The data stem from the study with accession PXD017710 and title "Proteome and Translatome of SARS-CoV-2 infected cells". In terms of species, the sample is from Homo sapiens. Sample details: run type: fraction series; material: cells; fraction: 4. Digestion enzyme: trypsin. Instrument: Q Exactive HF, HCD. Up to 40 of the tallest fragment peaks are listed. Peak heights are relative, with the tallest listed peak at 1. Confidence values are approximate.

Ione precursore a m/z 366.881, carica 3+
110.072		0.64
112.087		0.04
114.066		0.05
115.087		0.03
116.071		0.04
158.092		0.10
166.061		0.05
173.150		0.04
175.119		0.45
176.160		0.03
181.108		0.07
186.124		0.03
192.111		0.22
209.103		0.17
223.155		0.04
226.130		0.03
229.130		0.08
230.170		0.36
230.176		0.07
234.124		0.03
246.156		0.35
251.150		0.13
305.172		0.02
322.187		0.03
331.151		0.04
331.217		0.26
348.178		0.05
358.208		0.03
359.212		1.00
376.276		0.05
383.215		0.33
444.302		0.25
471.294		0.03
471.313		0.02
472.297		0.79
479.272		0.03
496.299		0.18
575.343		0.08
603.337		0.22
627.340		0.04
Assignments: y(1) +R (175.12), y(2) +A (246.16), y(3) +H (383.22), y(3)^2 (192.11), y(4) +L (496.30), y(5) +M (627.34), b(1) +[TMT6plex]-E (359.21), b(2) +L (472.30), b(3) +M (603.34), y(1)-17 (158.09), y(2)-17 (229.13), y(4)-17 (479.27), a(1) (331.22), a(2) (444.30), a(3) (575.34), internal-HA-28 (181.11), internal-HA (209.10), internal-LH-28 (223.16), internal-LH (251.15), internal-LHA (322.19), immonium H (110.07), immonium R-17 (112.09), cleaved tag (230.17)
Matches:
1) [TMT6plex]-ELMLHAR [confident]
Intensity explained: 90%
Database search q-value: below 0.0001
Observed mass: 1097.621 Da
Order taken from the database: none